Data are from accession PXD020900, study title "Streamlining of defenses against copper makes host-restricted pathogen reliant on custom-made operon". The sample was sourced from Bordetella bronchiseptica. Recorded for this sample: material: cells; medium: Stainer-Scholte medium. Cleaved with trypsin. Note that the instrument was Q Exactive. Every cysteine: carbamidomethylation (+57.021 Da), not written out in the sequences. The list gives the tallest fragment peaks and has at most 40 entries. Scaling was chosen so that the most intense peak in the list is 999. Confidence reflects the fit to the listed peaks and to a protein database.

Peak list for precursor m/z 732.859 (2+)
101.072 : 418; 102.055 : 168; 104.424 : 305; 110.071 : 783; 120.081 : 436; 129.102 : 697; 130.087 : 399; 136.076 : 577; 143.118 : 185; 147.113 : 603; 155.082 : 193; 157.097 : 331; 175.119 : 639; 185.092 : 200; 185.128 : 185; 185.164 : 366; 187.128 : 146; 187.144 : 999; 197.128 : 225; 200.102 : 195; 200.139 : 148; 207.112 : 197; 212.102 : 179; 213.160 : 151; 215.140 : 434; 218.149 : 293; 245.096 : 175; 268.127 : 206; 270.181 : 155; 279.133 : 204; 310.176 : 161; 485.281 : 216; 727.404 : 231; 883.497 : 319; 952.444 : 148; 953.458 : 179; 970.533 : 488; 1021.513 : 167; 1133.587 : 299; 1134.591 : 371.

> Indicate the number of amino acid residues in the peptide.
Residue count: 14.

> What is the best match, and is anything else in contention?
SPM[Oxidation]YSGVIEGVGPR (confidence 99%)

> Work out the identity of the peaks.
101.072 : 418 [n/a]; 102.055 : 168 [imm E]; 104.424 : 305 [n/a]; 110.071 : 783 [n/a]; 120.081 : 436 [n/a]; 129.102 : 697 [n/a]; 130.087 : 399 [n/a]; 136.076 : 577 [imm Y]; 143.118 : 185 [n/a]; 147.113 : 603 [n/a]; 155.082 : 193 [n/a]; 157.097 : 331 [a2]; 175.119 : 639 [y1]; 185.092 : 200 [b2]; 185.128 : 185 [n/a]; 185.164 : 366 [n/a]; 187.128 : 146 [n/a]; 187.144 : 999 [n/a]; 197.128 : 225 [n/a]; 200.102 : 195 [n/a]; 200.139 : 148 [n/a]; 207.112 : 197 [n/a]; 212.102 : 179 [n/a]; 213.160 : 151 [n/a]; 215.140 : 434 [n/a]; 218.149 : 293 [n/a]; 245.096 : 175 [n/a]; 268.127 : 206 [b3-CH4SO]; 270.181 : 155 [GVI internal]; 279.133 : 204 [n/a]; 310.176 : 161 [n/a]; 485.281 : 216 [y5]; 727.404 : 231 [y7]; 883.497 : 319 [y9]; 952.444 : 148 [n/a]; 953.458 : 179 [n/a]; 970.533 : 488 [y10]; 1021.513 : 167 [n/a]; 1133.587 : 299 [y11]; 1134.591 : 371 [y11 13C].

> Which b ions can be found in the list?
b2.

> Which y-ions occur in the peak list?
y1, y5, y7, y9, y10 and y11.

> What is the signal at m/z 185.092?
It is b2 at m/z 185.092: the first 2 residues (SP), charge 1+.

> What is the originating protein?
tRNA uridine 5-carboxymethylaminomethyl modification enzyme MnmG (mnmG, Q7WRF1), residues 263 to 276.